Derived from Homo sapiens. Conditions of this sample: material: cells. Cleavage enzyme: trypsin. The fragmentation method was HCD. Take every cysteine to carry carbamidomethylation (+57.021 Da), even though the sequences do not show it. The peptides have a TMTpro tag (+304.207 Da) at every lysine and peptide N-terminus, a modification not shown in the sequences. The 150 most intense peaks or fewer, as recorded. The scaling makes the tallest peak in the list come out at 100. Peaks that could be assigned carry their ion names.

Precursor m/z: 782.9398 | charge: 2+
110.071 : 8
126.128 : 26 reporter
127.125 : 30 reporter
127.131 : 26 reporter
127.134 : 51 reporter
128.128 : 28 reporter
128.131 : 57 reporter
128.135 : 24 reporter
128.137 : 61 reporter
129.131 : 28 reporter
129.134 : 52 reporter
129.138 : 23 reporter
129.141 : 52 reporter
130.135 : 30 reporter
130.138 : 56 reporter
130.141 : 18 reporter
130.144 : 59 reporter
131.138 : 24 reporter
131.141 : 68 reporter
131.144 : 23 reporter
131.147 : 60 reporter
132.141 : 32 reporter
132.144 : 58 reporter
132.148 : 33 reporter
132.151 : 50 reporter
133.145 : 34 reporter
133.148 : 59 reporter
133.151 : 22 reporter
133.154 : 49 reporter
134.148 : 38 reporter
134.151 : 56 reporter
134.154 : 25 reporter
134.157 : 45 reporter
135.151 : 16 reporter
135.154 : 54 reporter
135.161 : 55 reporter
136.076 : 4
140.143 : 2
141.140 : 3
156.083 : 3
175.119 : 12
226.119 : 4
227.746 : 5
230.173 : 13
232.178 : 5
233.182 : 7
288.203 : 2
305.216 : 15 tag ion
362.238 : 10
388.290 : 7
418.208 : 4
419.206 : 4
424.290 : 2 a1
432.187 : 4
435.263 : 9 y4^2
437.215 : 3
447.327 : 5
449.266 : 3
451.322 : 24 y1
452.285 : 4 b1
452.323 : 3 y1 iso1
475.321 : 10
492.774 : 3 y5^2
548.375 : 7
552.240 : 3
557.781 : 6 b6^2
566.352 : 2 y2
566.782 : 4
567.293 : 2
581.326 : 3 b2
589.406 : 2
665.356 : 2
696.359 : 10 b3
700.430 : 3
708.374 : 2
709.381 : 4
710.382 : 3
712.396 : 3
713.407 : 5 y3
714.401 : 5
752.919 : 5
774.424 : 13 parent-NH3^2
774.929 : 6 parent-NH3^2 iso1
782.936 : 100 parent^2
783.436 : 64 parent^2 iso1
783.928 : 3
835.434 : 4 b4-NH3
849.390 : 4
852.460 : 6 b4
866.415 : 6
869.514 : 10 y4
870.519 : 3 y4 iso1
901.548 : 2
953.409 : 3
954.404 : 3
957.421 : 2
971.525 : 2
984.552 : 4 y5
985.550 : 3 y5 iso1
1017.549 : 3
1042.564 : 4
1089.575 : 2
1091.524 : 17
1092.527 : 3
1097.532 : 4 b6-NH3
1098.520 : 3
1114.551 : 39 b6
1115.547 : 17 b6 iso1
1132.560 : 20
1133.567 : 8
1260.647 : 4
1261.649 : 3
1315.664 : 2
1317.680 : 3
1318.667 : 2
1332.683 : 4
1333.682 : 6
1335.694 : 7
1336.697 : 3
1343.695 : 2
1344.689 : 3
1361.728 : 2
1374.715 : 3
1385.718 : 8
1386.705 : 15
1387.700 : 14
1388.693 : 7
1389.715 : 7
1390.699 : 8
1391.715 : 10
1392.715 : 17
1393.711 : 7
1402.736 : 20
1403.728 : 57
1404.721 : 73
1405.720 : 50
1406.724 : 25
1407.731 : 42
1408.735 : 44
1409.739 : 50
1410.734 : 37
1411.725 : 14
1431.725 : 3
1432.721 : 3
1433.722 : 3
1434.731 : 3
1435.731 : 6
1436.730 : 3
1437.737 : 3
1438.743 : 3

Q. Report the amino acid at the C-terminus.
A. Residue: lysine (K).

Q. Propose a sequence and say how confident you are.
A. {"FEDRFDK": "90%"}

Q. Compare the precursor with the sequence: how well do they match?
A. By calculation the m/z is 782.9344, which means an error of +6.9 ppm.

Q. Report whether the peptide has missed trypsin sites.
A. The missed-cleavage count is 1, with no cut after R4.